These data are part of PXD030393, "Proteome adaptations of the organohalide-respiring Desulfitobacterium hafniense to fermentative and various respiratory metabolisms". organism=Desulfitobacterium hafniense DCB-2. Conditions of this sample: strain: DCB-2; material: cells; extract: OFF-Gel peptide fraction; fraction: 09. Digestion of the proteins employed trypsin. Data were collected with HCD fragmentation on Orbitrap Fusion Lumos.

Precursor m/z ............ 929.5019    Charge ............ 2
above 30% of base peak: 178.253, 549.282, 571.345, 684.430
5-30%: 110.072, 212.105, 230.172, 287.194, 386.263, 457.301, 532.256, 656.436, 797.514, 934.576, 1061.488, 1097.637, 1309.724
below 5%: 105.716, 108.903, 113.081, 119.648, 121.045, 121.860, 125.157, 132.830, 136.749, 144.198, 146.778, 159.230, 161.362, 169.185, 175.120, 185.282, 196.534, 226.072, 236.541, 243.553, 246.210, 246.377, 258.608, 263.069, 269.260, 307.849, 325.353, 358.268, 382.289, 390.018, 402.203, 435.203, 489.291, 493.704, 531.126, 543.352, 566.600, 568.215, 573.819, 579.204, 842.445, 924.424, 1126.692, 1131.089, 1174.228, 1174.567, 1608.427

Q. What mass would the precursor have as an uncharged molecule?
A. Taking the proton mass 1.00728 off the m/z and then multiplying by 2 gives 1856.989 Da.

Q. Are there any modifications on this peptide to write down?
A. Yes, it is modified: a TMT 6/10/11-plex tag on the N-terminus.

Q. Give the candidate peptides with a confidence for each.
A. [+229.1629]-GVANIIHYPDPNYR (confidence 0.99)

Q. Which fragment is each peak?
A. y1 175.120, y4 549.282, y7 924.424, y8 1061.488, y9 1174.567, b1 287.194, b2 386.263, b3 457.301, b4 571.345, b5 684.430, b6 797.514, b7 934.576, b8 1097.637, b10 1309.724, b13^2+ 842.445, y3-17 435.203, y4-17 532.256, a2 358.268, a4 543.352, a5 656.436, PN internal 212.105, imm(H) 110.072, tag ion 230.172

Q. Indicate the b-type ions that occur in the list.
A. b1, b2, b3, b4, b5, b6, b7, b8, b10 and b13.

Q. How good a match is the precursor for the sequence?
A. Against the calculated m/z of 929.4941, the error is +8.4 ppm.